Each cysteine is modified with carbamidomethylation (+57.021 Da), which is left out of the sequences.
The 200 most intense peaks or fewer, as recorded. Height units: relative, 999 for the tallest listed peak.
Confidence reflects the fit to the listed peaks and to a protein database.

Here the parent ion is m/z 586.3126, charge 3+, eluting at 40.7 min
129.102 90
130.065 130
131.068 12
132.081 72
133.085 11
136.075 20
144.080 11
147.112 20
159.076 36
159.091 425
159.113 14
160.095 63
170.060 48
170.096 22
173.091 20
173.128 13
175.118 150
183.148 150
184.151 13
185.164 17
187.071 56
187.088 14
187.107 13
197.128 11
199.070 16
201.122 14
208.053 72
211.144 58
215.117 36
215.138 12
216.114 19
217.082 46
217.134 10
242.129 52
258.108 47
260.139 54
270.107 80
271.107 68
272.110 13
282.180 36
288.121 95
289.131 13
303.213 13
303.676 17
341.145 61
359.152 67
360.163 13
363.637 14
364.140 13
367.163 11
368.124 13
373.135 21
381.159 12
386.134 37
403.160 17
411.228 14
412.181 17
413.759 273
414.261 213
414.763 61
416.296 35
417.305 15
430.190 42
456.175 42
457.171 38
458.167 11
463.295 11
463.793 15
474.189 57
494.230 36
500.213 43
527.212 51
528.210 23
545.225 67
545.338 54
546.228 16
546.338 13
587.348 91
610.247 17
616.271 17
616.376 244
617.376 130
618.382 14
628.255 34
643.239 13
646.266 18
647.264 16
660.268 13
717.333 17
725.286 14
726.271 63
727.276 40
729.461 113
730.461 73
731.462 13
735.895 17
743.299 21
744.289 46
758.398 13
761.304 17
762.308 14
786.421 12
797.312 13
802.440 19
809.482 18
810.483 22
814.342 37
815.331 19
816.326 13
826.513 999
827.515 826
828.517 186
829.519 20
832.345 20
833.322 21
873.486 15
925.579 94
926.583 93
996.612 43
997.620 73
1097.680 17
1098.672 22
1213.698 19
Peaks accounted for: y1 175.118 | y2 303.213 | y3 416.296 | y4 545.338 | y5 616.376 | y6 729.461 | y7 826.513 | y7²⁺ 413.759 | y8 925.579 | y8²⁺ 463.295 | y9 996.612 | b3 403.160 | b6 660.268 | b7 761.304 | b8 832.345 | y7-NH3 809.482 | b7-H2O 743.299 | b8-H2O 814.342 | a2 260.139 | DA-CO internal 159.076 | TA internal 173.091 | PL-CO internal 183.148 | DA internal 187.071 | VP internal 197.128 | TD-H2O internal 199.070 | PL internal 211.144 | TD internal 217.082 | DAA internal 258.108 | PLA internal 282.180 | DAAD internal 373.135 | immonium W 159.091 | immonium W iso1 160.095 | PL-CO internal iso1 184.151 | y7²⁺ iso1 414.261 | y7²⁺ iso2 414.763 | y4 iso1 546.338 | y5 iso1 617.376 | y5 iso2 618.382 | y6 iso1 730.461 | y6 iso2 731.462 | b7 iso1 762.308 | y7 iso1 827.515 | y7 iso2 828.517 | y7 iso3 829.519 | y8 iso1 926.583
Match: WTDAADTAVPLAELKR
ID confidence: very strong, 99%
Alternative assignments: none
Chemical formula: C78H125N21O25
Mass error: +0.2 ppm
Bonds covered: 11 of 15
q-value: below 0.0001
Neutral mass: 1755.916 Da

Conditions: The sample was prepared from Burkholderia sp. H5.7(2011). The sample: strain: SRS-46; genome: SAMN08567954; material: cells; treatment: untreated (no uranium); dose: 0 µM uranium; time: 1 day; medium: 4 M medium with 0.04% yeast extract. Enzyme: trypsin. Run on Q Exactive.